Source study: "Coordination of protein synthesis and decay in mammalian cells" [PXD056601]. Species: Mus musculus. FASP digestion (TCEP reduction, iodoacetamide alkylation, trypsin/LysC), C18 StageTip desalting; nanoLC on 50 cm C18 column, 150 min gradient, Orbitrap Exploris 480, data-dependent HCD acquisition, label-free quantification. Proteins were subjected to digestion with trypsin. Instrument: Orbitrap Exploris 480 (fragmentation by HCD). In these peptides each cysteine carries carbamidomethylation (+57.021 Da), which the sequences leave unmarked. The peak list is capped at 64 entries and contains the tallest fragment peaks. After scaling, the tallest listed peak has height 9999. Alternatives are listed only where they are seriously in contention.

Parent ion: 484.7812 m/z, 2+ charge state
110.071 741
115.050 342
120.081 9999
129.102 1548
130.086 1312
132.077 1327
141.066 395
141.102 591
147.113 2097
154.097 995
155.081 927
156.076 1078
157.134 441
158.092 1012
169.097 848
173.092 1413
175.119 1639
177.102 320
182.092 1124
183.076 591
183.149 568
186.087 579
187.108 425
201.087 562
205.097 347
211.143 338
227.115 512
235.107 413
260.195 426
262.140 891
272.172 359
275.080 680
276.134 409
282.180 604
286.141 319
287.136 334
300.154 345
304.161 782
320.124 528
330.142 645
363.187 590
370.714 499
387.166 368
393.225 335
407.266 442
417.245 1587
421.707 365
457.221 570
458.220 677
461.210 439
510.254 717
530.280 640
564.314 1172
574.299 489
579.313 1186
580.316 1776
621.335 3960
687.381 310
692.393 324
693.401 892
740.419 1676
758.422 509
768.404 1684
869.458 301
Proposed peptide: IPAIIYAAH - very likely
Mods: none
Formula: C47H73N11O11
Monoisotopic mass: 967.5491 Da
Precursor error: -1.3 ppm
Bonds covered: 6 of 8
Protein match: Sigma intracellular receptor 2 (Tmem97, Q8VD00)
Precursor neutral mass: 967.548 Da
Peptide ends: one end was not made by the enzyme
Stretches of unproven order: I1-P2, Y6-A7
Fragment assignments:
immonium H	110.07
y1	156.08
a2	183.15
b2	211.14
y2	227.12
b3	282.18
y4	461.21
y5	574.30
y6	687.38
y7	758.42